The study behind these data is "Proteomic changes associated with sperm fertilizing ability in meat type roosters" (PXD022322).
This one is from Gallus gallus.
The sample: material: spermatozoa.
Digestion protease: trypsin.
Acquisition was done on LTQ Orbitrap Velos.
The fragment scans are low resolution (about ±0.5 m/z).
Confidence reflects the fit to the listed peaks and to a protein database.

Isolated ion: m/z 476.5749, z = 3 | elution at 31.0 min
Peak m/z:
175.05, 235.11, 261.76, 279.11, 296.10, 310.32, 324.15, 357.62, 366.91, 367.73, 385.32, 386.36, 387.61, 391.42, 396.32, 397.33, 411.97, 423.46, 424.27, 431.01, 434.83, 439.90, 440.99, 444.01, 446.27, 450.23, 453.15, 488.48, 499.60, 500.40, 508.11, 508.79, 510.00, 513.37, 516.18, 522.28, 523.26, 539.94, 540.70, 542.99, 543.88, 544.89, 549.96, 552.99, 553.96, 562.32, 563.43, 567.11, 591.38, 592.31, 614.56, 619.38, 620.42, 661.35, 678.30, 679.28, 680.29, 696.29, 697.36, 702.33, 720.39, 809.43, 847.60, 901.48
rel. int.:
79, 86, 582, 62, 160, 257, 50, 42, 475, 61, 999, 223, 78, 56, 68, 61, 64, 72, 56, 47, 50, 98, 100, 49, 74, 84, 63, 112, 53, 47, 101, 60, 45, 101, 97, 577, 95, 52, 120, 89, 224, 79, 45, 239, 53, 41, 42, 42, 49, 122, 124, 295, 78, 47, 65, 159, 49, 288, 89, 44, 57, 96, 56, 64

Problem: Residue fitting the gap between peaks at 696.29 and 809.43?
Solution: The residue matching the gap of 113.14 is leucine or isoleucine (L/I), residue mass 113.08.

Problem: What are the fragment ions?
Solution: y1 +R (175.05), y3 +PL (385.32), y4++ +H (261.76), y5 +P (619.38), y5++ (310.32), y6++ +L (366.91), y7 +D (847.60), y8++ +K (488.48), y9++ +E (552.99), b2 +C[+57.0215]Y (324.15), b3 +E (453.15), b5 +KD (696.29), b6 +L (809.43), y9-H2O++ (543.88), b5-H2O (678.30), b5-NH3 (679.28), b8-H2O++ (513.37), a2 (296.10), y4 or b8++ (522.28), y3 isotope (386.36), y5 isotope (620.42), b5-NH3 isotope (680.29), b5 isotope (697.36)

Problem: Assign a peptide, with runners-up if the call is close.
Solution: C[+57.0215]YEKDLPHPLR
Match probability: 0.99